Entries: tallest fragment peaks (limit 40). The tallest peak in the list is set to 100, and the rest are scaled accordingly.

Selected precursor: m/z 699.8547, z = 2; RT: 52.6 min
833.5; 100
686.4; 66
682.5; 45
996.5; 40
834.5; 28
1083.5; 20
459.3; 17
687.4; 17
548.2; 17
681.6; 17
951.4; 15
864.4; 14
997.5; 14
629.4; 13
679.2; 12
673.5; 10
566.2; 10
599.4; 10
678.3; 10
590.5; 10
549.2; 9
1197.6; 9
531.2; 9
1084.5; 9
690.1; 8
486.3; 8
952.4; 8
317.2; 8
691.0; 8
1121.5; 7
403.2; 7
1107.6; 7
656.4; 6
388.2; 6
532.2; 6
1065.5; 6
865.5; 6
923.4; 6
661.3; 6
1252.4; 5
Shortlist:
#1 SNNSYFGGIAAGLK, high, 99%
Formula: C62H95N17O20
Share of listed intensity explained: 68%
Cleavages seen: 11 of 13
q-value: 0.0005
Precursor neutral mass: 1397.695 Da
Explained peaks: {"y3": 317.2, "y4": 388.2, "b4": 403.2, "y5": 459.3, "b5-H2O": 548.2, "b5": 566.2, "y12-H2O++": 590.5, "y12++": 599.4, "y7": 629.4, "y13++": 656.4, "y8": 686.4, "y8 isotope": 687.4, "y9": 833.5, "y9 isotope": 834.5, "b9-NH3": 923.4, "y10": 996.5, "y10 isotope": 997.5, "y11": 1083.5, "y11 isotope": 1084.5, "b12-H2O": 1121.5, "y12": 1197.6, "b13": 1252.4}

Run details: Peptides were generated by digestion with trypsin. The peptide ions were fragmented by CID; the mass spectrometer was LTQ Orbitrap Velos. Expect fragment mass errors of up to 0.5 m/z.